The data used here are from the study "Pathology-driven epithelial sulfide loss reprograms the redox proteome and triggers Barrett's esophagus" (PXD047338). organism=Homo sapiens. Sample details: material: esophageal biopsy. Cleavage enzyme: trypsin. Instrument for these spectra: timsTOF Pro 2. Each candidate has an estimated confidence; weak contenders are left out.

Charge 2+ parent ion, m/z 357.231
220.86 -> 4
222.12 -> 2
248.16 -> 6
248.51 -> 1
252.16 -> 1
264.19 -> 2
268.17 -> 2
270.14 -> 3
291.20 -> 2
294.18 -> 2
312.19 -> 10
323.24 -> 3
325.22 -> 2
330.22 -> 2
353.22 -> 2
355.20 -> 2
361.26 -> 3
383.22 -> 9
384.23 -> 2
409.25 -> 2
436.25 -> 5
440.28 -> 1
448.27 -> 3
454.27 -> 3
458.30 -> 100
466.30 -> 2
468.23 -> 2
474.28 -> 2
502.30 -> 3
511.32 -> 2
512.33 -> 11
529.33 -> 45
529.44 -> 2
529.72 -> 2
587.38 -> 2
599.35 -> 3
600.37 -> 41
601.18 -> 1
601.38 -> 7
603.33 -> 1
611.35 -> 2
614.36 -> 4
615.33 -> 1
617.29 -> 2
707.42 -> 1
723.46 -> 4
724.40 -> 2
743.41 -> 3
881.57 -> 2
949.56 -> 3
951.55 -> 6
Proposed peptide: IAAPLTK
Confidence in the match: firm
Other candidates: -
Calculated mass: 712.4483 Da
Intensity explained: 65%
Order taken from the database: T6-K7
Interpreted peaks: 248.16 -> y2 | 458.30 -> y4 | 529.33 -> y5 | 600.37 -> y6 | 353.22 -> b4 | 466.30 -> b5 | 440.28 -> y4-H2O | 511.32 -> y5-H2O | 325.22 -> a4 | 294.18 -> internal PLT-H2O | 312.19 -> internal PLT